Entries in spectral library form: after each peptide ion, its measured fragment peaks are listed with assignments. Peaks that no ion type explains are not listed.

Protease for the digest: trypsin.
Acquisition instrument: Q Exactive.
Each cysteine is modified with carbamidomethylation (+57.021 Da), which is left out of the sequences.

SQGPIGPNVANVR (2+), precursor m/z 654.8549
175.119 45 y1
199.071 7 b2-NH3
216.098 17 b2
268.165 7 int GPI
273.120 9 b3
311.172 10 int PNV
459.267 14 y4
769.431 54 y7
826.453 100 y8
939.537 11 y9
1036.592 24 y10
1093.612 45 y11
Estimated confidence: 99%